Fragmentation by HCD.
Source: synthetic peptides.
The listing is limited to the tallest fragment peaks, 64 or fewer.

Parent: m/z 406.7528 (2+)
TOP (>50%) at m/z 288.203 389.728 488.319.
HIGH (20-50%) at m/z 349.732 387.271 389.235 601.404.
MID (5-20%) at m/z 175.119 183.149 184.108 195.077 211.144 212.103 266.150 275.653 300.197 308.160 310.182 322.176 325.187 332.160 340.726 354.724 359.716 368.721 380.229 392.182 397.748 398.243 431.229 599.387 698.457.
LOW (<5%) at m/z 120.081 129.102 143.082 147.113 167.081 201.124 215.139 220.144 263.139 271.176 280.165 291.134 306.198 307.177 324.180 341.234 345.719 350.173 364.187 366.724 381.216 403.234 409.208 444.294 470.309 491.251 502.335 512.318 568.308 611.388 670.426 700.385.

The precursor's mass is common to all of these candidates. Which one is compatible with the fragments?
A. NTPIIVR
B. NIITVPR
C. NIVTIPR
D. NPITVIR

Answer: D, NPITVIR. Matching the b and y ions to the spectrum gives 4 for A, 3 for B, 3 for C and 9 for D.

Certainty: 99%
Peak assignments: 175.119 is y1+, 183.149 is internal PI-CO, 184.108 is a2+, 195.077 is b2-NH3+, 201.124 is internal TV, 211.144 is internal PI, 212.103 is b2+, 215.139 is internal IT, 271.176 is y2-NH3+, 288.203 is y2+, 307.177 is b3-H2O+, 308.160 is b3-NH3+, 325.187 is b3+, 340.726 is y6-H2O++, 349.732 is y6++, 387.271 is y3+, 397.748 is precursor-H2O++, 398.243 is precursor-NH3++, 409.208 is b4-NH3+, 470.309 is y4-H2O+, 488.319 is y4+, 601.404 is y5+, 698.457 is y6+